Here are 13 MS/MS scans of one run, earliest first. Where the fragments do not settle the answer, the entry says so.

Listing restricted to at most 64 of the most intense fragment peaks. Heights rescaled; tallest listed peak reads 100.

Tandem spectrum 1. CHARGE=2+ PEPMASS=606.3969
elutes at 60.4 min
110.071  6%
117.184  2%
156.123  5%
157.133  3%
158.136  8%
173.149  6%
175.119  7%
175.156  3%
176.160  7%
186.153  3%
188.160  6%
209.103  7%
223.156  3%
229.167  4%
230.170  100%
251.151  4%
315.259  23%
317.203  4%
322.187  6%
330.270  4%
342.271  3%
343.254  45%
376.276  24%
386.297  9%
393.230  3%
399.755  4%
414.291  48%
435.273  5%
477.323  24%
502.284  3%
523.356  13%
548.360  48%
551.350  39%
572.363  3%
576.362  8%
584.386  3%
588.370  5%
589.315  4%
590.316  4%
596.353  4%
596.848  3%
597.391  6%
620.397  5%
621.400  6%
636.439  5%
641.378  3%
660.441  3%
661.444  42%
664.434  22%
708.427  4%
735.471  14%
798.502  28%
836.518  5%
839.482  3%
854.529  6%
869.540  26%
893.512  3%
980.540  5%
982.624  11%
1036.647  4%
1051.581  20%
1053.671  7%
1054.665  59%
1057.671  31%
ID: (+229.16)-LAHLATK(+229.16)
Estimated confidence: 99%
Calculated mass: 1210.7803 Da
Share of listed intensity explained: 67%
Backbone bonds with an ion: 6 of 6
Protein's organism: Synechococcus elongatus
Peak assignments: 110.071 (immonium H), 209.103 (int(AH)), 223.156 (int(HL-CO)), 230.170 (whole tag), 251.151 (int(HL)), 315.259 (a1), 322.187 (int(AHL)), 343.254 (b1), 376.276 (y1), 386.297 (a2), 393.230 (int(AHLA)), 399.755 (y5^2), 414.291 (b2), 435.273 (y6^2), 477.323 (y2), 523.356 (a3), 548.360 (y3), 551.350 (b3), 597.391 (precursor-H2O^2), 636.439 (a4), 661.444 (y4), 664.434 (b4), 735.471 (b5), 798.502 (y5), 836.518 (b6), 869.540 (y6)

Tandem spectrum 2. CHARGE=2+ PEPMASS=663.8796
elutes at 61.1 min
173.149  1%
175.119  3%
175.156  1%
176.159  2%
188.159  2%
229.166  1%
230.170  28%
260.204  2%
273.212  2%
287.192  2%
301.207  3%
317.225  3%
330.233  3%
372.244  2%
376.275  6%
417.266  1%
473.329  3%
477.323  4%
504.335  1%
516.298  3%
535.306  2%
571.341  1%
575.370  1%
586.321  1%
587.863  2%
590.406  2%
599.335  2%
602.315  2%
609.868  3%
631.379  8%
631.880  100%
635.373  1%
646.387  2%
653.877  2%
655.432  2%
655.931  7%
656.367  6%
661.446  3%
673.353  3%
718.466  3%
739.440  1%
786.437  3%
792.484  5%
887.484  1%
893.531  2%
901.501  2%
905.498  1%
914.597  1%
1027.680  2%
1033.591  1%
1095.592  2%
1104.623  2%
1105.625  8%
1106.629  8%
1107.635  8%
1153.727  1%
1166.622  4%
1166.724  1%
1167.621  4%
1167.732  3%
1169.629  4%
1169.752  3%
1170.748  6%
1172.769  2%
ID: (+229.16)-GM(+15.99)TMAITK(+229.16)
Estimated confidence: 90%
Calculated mass: 1325.7453 Da
Share of listed intensity explained: 54%
Backbone bonds with an ion: 7 of 7
Protein's organism: Synechococcus elongatus
Peak assignments: 230.170 (whole tag), 287.192 (b1), 376.275 (y1), 477.323 (y2), 590.406 (y3), 602.315 (b4-CH4SO), 631.880 (precursor-CH4SO^2), 661.446 (y4), 673.353 (b5-CH4SO), 786.437 (b6-CH4SO), 792.484 (y5), 887.484 (b7-CH4SO), 893.531 (y6)

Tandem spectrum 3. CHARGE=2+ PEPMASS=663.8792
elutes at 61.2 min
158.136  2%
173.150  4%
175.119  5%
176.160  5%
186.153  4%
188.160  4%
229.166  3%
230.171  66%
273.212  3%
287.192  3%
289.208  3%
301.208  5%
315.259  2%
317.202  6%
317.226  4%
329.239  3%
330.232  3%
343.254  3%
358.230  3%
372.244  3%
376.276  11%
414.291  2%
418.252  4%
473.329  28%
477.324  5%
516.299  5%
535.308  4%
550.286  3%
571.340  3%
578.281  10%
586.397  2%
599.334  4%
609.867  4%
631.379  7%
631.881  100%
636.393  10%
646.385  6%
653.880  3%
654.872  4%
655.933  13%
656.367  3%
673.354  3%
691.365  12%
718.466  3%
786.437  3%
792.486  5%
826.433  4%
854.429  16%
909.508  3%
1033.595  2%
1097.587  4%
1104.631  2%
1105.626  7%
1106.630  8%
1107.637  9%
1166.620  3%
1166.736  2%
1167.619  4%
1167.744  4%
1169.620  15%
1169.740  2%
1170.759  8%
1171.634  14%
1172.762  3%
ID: (+229.16)-GM(+15.99)TMAITK(+229.16)
Estimated confidence: 55%
Not ruled out: (+229.16)-GMTM(+15.99)AITK(+229.16), probability 20%
The fragments leave the site open.
Peak assignments for the first candidate: 230.171 (whole tag), 287.192 (b1), 376.276 (y1), 477.324 (y2), 631.881 (precursor-CH4SO^2), 654.872 (precursor-H2O^2), 673.354 (b5-CH4SO), 786.437 (b6-CH4SO), 792.486 (y5)

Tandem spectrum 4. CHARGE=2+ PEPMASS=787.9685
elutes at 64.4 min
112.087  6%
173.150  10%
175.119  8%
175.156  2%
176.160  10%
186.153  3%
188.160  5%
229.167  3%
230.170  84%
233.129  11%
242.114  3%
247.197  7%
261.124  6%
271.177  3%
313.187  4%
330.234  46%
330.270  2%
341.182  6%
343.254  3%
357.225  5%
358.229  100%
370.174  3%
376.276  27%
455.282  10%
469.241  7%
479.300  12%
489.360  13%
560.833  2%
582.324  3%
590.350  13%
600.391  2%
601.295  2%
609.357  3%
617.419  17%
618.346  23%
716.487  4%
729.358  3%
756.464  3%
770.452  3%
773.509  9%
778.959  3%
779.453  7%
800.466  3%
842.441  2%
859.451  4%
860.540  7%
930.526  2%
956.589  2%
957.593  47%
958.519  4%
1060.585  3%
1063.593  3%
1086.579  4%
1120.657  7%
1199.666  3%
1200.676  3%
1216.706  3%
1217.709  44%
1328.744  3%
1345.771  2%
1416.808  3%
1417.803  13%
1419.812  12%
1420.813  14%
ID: (+229.16)-QPYPSGVQIK(+229.16)
Estimated confidence: 99%
Calculated mass: 1573.9234 Da
Share of listed intensity explained: 79%
Backbone bonds with an ion: 9 of 9
Protein's organism: Synechococcus elongatus
Peak assignments: 230.170 (whole tag), 233.129 (int(PY-CO)), 242.114 (int(PSG)), 261.124 (int(PY)), 330.234 (a1), 341.182 (int(PSGV)), 358.229 (b1), 376.276 (y1), 455.282 (b2), 469.241 (int(PSGVQ)), 479.300 (y7^2), 489.360 (y2), 560.833 (y8^2), 582.324 (int(PSGVQI)), 590.350 (a3), 600.391 (y3-NH3), 601.295 (int(PYPSGV)), 609.357 (y9^2), 617.419 (y3), 618.346 (b3), 716.487 (y4), 773.509 (y5), 778.959 (precursor-H2O^2), 779.453 (precursor-NH3^2), 859.451 (b6), 860.540 (y6), 930.526 (a7), 957.593 (y7), 958.519 (b7), 1086.579 (b8), 1120.657 (y8), 1199.666 (b9), 1200.676 (y9-NH3), 1217.709 (y9)

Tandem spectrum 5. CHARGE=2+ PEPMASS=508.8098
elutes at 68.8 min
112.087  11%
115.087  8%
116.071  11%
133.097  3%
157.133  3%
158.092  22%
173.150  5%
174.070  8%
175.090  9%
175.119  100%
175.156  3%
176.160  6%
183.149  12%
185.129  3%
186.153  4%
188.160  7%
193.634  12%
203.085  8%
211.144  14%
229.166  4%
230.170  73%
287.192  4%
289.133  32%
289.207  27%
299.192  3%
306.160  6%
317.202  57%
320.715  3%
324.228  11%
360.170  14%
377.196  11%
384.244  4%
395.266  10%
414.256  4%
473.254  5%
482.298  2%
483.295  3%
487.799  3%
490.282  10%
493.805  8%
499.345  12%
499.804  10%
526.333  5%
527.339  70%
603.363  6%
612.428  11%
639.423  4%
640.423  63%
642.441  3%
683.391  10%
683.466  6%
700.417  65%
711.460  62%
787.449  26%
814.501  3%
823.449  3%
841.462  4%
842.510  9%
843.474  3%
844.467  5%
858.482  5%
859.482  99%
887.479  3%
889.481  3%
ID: (+229.16)-SPLLAMR
Estimated confidence: 99%
Calculated mass: 1015.6051 Da
Share of listed intensity explained: 73%
Backbone bonds with an ion: 6 of 6
Peak assignments: 112.087 (immonium R-NH3), 157.133 (int(LA-CO)), 158.092 (y1-NH3), 175.090 (int(AM-CO)), 175.119 (y1), 183.149 (int(PL-CO)), 185.129 (int(LA)), 203.085 (int(AM)), 211.144 (int(PL)), 230.170 (whole tag), 289.133 (y2-NH3), 289.207 (a1), 306.160 (y2), 317.202 (b1), 324.228 (int(PLL)), 360.170 (y3-NH3), 377.196 (y3), 395.266 (int(PLLA)), 414.256 (b2), 473.254 (y4-NH3), 490.282 (y4), 499.345 (a3), 499.804 (precursor-H2O^2), 527.339 (b3), 603.363 (y5), 612.428 (a4), 640.423 (b4), 683.391 (y6-NH3), 683.466 (a5), 700.417 (y6), 711.460 (b5)

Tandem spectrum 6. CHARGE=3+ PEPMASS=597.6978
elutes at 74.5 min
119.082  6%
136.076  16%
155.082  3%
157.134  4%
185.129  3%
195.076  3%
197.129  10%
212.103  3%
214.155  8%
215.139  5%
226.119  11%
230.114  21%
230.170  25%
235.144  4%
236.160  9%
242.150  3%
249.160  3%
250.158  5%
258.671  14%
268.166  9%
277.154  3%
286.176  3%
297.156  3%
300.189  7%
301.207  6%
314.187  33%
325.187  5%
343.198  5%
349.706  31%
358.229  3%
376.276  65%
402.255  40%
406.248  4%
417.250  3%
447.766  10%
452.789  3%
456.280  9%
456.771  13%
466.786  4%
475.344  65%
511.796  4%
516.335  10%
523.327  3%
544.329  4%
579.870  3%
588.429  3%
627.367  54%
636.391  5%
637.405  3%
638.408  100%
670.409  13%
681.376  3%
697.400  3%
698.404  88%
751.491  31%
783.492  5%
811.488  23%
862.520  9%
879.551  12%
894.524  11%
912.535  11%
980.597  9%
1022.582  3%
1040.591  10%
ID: (+229.16)-ATPQALTQIYVK(+229.16)
Estimated confidence: 99%
Calculated mass: 1790.0708 Da
Share of listed intensity explained: 79%
Backbone bonds with an ion: 10 of 11
Peak assignments: 136.076 (immonium Y), 157.134 (int(AL-CO)), 185.129 (int(AL)), 197.129 (int(LT-H2O)), 212.103 (int(TQ-H2O)), 214.155 (int(QI-CO)), 215.139 (int(LT)), 226.119 (int(PQ)), 230.114 (int(TQ)), 230.170 (whole tag), 242.150 (int(QI)), 249.160 (int(IY-CO)), 268.166 (int(ALT-H2O)), 277.154 (int(IY)), 286.176 (int(ALT)), 297.156 (int(PQA)), 301.207 (b1), 325.187 (int(LTQ-H2O)), 343.198 (int(LTQ)), 376.276 (y1), 402.255 (b2), 456.280 (int(LTQI)), 475.344 (y2), 627.367 (b4), 638.408 (y3), 670.409 (a5), 681.376 (b5-NH3), 698.404 (b5), 751.491 (y4), 783.492 (a6), 811.488 (b6), 862.520 (y5-NH3), 879.551 (y5), 894.524 (b7-H2O), 912.535 (b7), 980.597 (y6), 1022.582 (b8-H2O), 1040.591 (b8)

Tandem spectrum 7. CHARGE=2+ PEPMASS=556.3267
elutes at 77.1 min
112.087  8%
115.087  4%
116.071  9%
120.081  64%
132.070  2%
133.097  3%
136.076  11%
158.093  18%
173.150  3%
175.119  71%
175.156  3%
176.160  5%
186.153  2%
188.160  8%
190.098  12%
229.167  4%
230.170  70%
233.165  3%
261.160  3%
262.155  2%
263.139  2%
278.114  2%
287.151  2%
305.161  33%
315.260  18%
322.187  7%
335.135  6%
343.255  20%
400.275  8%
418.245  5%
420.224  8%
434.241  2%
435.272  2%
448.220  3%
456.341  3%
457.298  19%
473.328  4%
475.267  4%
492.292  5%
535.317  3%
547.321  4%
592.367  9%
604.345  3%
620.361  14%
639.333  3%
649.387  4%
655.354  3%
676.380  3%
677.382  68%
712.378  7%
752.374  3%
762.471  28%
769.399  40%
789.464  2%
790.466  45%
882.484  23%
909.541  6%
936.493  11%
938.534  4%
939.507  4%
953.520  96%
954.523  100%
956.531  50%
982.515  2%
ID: (+229.16)-LGGYGLFR
Estimated confidence: 99%
Calculated mass: 1110.6389 Da
Share of listed intensity explained: 61%
Backbone bonds with an ion: 7 of 7
Peak assignments: 112.087 (immonium R-NH3), 120.081 (immonium F), 136.076 (immonium Y), 158.093 (y1-NH3), 175.119 (y1), 230.170 (whole tag), 233.165 (int(LF-CO)), 261.160 (int(LF)), 278.114 (int(GGY)), 305.161 (y2-NH3), 315.260 (a1), 322.187 (y2), 335.135 (int(GGYG)), 343.255 (b1), 400.275 (b2), 418.245 (y3-NH3), 435.272 (y3), 457.298 (b3), 475.267 (y4-NH3), 492.292 (y4), 547.321 (precursor-H2O^2), 592.367 (a4), 620.361 (b4), 649.387 (a5), 655.354 (y5), 677.382 (b5), 712.378 (y6), 752.374 (y7-NH3), 762.471 (a6), 769.399 (y7), 790.466 (b6)

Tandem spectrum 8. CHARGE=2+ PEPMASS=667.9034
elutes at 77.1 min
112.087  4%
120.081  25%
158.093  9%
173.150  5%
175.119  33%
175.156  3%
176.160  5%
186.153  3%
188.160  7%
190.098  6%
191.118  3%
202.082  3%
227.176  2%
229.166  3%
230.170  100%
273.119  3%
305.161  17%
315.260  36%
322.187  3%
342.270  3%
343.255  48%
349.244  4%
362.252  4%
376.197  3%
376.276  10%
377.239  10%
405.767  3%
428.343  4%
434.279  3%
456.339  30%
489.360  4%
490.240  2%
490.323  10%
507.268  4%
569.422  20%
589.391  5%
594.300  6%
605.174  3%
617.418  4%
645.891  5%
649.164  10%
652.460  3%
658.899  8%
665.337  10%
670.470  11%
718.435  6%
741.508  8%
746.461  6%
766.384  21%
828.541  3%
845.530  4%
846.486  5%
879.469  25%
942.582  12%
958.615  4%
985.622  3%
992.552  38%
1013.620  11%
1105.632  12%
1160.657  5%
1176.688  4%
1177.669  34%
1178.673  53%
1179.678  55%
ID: (+229.16)-ILLTASGGAFR
Estimated confidence: 99%
Calculated mass: 1333.7921 Da
Share of listed intensity explained: 63%
Backbone bonds with an ion: 9 of 10
Protein's organism: Synechococcus elongatus
Peak assignments: 112.087 (immonium R-NH3), 120.081 (immonium F), 158.093 (y1-NH3), 175.119 (y1), 202.082 (int(SGG)), 227.176 (int(LL)), 230.170 (whole tag), 273.119 (int(ASGG)), 305.161 (y2-NH3), 315.260 (a1), 322.187 (y2), 343.255 (b1), 376.197 (y3-NH3), 428.343 (a2), 456.339 (b2), 490.240 (y5-NH3), 507.268 (y5), 569.422 (b3), 594.300 (y6), 652.460 (b4-H2O), 658.899 (precursor-H2O^2), 665.337 (y7), 670.470 (b4), 741.508 (b5), 766.384 (y8), 828.541 (b6), 879.469 (y9), 942.582 (b8), 985.622 (a9), 992.552 (y10), 1013.620 (b9)

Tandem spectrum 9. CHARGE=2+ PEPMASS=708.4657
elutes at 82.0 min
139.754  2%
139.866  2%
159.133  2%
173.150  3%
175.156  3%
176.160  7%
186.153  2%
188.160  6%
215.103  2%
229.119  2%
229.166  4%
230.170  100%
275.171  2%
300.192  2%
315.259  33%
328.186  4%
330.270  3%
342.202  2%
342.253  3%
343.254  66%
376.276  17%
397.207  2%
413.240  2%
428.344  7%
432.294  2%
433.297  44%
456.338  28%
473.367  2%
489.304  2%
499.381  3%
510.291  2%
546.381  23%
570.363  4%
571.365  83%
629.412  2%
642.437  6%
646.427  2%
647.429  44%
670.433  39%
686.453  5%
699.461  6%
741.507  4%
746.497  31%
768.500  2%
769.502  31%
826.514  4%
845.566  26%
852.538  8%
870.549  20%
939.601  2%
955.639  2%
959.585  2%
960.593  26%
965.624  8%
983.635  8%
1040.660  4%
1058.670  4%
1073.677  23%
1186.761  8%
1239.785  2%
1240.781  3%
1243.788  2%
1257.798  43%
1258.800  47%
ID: (+229.16)-LIDVVTIGK(+229.16)
Estimated confidence: 99%
Calculated mass: 1414.9165 Da
Share of listed intensity explained: 79%
Backbone bonds with an ion: 8 of 8
Protein's organism: Synechococcus elongatus
Peak assignments: 215.103 (int(DV)), 229.119 (int(ID)), 230.170 (whole tag), 300.192 (int(VVT)), 315.259 (a1), 328.186 (int(IDV)), 343.254 (b1), 376.276 (y1), 428.344 (a2), 433.297 (y2), 456.338 (b2), 546.381 (y3), 571.365 (b3), 629.412 (y4-H2O), 642.437 (a4), 647.429 (y4), 670.433 (b4), 699.461 (precursor-H2O^2), 741.507 (a5), 746.497 (y5), 769.502 (b5), 845.566 (y6), 852.538 (b6-H2O), 870.549 (b6), 955.639 (a7), 960.593 (y7), 965.624 (b7-H2O), 983.635 (b7), 1040.660 (b8), 1073.677 (y8)

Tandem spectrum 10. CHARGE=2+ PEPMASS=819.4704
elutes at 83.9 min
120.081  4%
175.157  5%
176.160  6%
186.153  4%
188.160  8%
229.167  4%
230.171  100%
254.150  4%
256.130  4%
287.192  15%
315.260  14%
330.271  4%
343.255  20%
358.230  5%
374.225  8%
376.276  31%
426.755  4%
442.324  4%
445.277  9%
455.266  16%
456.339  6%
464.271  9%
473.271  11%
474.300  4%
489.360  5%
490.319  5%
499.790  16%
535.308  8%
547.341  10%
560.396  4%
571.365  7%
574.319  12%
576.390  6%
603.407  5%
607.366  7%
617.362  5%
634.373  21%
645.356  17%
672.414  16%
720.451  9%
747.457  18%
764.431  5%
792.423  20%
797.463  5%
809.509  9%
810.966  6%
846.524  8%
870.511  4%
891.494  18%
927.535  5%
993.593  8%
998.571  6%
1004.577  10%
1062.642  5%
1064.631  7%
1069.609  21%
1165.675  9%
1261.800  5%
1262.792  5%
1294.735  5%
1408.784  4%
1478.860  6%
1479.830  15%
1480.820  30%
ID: (+229.16)-GWTAFVLSGNK(+229.16)
Estimated confidence: 99%
Calculated mass: 1636.9343 Da
Share of listed intensity explained: 51%
Backbone bonds with an ion: 10 of 10
Peak assignments: 120.081 (immonium F), 230.171 (whole tag), 287.192 (b1), 376.276 (y1), 445.277 (a2), 473.271 (b2), 490.319 (y2), 547.341 (y3), 574.319 (b3), 617.362 (a4), 634.373 (y4), 645.356 (b4), 747.457 (y5), 764.431 (a5), 792.423 (b5), 810.966 (precursor-NH3^2), 846.524 (y6), 891.494 (b6), 993.593 (y7), 1004.577 (b7), 1064.631 (y8), 1165.675 (y9)

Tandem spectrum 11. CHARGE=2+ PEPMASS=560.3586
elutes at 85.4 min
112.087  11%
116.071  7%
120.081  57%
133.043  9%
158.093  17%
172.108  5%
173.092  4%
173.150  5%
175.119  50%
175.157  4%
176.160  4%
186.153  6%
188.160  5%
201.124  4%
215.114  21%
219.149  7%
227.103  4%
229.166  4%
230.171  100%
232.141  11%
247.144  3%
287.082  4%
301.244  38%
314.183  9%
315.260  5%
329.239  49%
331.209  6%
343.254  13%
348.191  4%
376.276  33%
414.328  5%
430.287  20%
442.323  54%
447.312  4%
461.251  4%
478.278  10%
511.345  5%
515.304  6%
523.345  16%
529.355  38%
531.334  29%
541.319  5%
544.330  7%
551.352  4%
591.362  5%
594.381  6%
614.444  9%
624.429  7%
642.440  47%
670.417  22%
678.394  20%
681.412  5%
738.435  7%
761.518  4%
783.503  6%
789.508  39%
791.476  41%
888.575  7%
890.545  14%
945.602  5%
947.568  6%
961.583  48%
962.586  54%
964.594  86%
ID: (+229.16)-VLSIFVGR
Estimated confidence: 99%
Calculated mass: 1118.7015 Da
Share of listed intensity explained: 60%
Backbone bonds with an ion: 7 of 7
Protein's organism: Synechococcus elongatus
Peak assignments: 112.087 (immonium R-NH3), 120.081 (immonium F), 158.093 (y1-NH3), 175.119 (y1), 201.124 (int(LS)), 215.114 (y2-NH3), 219.149 (int(FV-CO)), 230.171 (whole tag), 232.141 (y2), 247.144 (int(FV)), 301.244 (a1), 314.183 (y3-NH3), 329.239 (b1), 331.209 (y3), 348.191 (int(SIF)), 414.328 (a2), 442.323 (b2), 461.251 (y4-NH3), 478.278 (y4), 511.345 (b3-H2O), 529.355 (b3), 551.352 (precursor-H2O^2), 591.362 (y5), 614.444 (a4), 624.429 (b4-H2O), 642.440 (b4), 678.394 (y6), 761.518 (a5), 789.508 (b5), 791.476 (y7), 888.575 (b6), 945.602 (b7)

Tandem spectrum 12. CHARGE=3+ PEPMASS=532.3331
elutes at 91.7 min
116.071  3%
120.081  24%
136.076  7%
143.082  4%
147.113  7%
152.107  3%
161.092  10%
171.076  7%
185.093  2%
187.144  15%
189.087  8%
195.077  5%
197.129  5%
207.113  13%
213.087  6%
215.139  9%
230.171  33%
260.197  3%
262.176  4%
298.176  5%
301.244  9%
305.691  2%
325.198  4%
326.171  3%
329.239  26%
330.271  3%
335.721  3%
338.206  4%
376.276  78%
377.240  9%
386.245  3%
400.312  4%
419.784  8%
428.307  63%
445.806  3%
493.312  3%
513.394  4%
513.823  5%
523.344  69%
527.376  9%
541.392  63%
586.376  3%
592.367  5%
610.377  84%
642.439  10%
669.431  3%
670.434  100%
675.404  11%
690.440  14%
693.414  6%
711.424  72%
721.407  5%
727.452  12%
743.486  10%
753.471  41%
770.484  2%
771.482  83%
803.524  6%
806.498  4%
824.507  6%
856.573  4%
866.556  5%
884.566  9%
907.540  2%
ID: (+229.16)-VVLETLTSFK(+229.16)
Estimated confidence: 99%
Calculated mass: 1593.9747 Da
Share of listed intensity explained: 84%
Backbone bonds with an ion: 9 of 9
Protein's organism: Synechococcus elongatus
Peak assignments: 120.081 (immonium F), 161.092 (int(TS-CO)), 171.076 (int(TS-H2O)), 187.144 (int(TL-CO)), 189.087 (int(TS)), 197.129 (int(TL-H2O)), 215.139 (int(TL)), 230.171 (whole tag), 262.176 (y2^2), 301.244 (a1), 305.691 (y3^2), 329.239 (b1), 376.276 (y1), 400.312 (a2), 428.307 (b2), 513.394 (a3), 523.344 (y2), 541.392 (b3), 592.367 (y3-H2O), 610.377 (y3), 642.439 (a4), 670.434 (b4), 693.414 (y4-H2O), 711.424 (y4), 743.486 (a5), 753.471 (b5-H2O), 771.482 (b5), 806.498 (y5-H2O), 824.507 (y5), 856.573 (a6), 866.556 (b6-H2O), 884.566 (b6), 907.540 (y6-H2O)

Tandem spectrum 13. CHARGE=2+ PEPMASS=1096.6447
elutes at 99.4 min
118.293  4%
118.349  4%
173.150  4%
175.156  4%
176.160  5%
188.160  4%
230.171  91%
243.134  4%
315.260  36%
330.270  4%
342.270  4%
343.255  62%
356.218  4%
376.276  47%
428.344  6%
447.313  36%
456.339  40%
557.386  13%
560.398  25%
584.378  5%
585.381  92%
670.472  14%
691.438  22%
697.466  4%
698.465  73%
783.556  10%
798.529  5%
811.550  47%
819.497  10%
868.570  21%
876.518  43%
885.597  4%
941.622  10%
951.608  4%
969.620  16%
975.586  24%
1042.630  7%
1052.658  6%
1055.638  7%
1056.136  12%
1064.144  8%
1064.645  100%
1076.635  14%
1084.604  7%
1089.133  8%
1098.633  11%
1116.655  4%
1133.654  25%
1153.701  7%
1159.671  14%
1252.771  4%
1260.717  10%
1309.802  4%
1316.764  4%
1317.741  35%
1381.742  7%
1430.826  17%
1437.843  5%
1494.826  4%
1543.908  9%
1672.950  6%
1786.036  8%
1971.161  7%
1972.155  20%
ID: (+229.16)-ILELLGTM(+15.99)TVGQMLAK(+229.16)
Estimated confidence: 99%
Calculated mass: 2191.2726 Da
Share of listed intensity explained: 86%
Backbone bonds with an ion: 15 of 15
Protein's organism: Synechococcus elongatus
Peak assignments: 230.171 (whole tag), 243.134 (int(LE)), 315.260 (a1), 343.255 (b1), 356.218 (int(LEL)), 376.276 (y1), 428.344 (a2), 447.313 (y2), 456.339 (b2), 557.386 (a3), 560.398 (y3), 585.381 (b3), 670.472 (a4), 691.438 (y4), 698.465 (b4), 783.556 (a5), 811.550 (b5), 819.497 (y5), 868.570 (b6), 876.518 (y6), 941.622 (a7), 951.608 (b7-H2O), 969.620 (b7), 975.586 (y7), 1052.658 (b8-CH4SO), 1064.645 (precursor-CH4SO^2), 1076.635 (y8), 1116.655 (b8), 1153.701 (b9-CH4SO), 1159.671 (y9-CH4SO), 1252.771 (b10-CH4SO), 1260.717 (y10-CH4SO), 1309.802 (b11-CH4SO), 1316.764 (b10), 1317.741 (y11-CH4SO), 1381.742 (y11), 1430.826 (y12-CH4SO), 1437.843 (b12-CH4SO), 1494.826 (y12), 1543.908 (y13-CH4SO), 1672.950 (y14-CH4SO), 1786.036 (y15-CH4SO)

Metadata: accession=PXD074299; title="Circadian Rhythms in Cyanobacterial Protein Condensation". Origin (species): Synechococcus elongatus PCC 7942 = FACHB-805. Experimental condition: strain: PCC 7942; time: dusk; extract: soluble supernatant fraction. Digestion enzyme: trypsin. The mass spectrometer used was Orbitrap Fusion Lumos, with HCD as the fragmentation method.